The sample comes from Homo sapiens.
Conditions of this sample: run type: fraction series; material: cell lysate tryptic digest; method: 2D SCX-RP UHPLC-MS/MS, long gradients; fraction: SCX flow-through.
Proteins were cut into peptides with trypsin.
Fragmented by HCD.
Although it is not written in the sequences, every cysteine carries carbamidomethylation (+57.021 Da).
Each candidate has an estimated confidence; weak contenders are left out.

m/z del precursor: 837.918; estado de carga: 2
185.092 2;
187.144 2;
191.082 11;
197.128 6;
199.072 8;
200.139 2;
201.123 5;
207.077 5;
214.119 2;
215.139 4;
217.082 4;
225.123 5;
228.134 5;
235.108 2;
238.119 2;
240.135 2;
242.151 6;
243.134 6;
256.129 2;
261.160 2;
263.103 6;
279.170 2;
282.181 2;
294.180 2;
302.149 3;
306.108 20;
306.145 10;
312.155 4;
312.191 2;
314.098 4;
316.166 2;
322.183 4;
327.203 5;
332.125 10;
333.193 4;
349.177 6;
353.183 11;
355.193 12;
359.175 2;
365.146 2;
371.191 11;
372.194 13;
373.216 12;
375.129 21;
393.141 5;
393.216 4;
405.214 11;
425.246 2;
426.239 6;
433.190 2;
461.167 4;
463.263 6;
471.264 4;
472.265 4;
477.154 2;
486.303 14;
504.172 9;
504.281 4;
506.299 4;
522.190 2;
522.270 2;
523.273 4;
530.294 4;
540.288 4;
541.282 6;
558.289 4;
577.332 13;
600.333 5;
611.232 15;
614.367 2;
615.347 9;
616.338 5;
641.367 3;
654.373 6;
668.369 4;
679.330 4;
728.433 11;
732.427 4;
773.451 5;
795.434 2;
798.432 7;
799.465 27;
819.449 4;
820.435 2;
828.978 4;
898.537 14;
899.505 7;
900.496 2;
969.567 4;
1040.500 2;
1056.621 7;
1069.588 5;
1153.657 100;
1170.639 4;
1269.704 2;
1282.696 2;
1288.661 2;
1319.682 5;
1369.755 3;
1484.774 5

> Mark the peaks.
y(11) (1153.657), y(7) (799.465), b(3)-18 (375.129), b(2) (306.108), y(4) (486.303), y(8) (898.537), y(11)^2 (577.332), y(3) (373.216), b(1) (191.082), y(6) (728.433), y(5) (615.347), b(4)-18 (504.172), internal-SE-18 (199.072), y(10) (1056.621), internal-AVA (242.151), internal-PSAVA (426.239), internal-LE (243.134), y(14) (1484.774), internal-LE-18 (225.123), b(3) (393.141), internal-LE-28 (215.139), internal-SE (217.082), y(9) (969.567), y(13) (1369.755), internal-PSA-18 (238.119), internal-PSA (256.129), internal-LPT (312.191), internal-PS (185.092), a(3) (365.146), b(4) (522.190), internal-LPT-18 (294.180), y(12) (1282.696)

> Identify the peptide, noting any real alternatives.
[+43.0058]-FDSEPSAVALELPTR
Est. probability: 99%

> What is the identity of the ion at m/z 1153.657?
The ion y(11) accounts for m/z 1153.657: the last 11 residues (PSAVALELPTR), charge 1+.

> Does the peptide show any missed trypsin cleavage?
None were missed.

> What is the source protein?
Protein SON (SON, P18583), residues 158 to 172.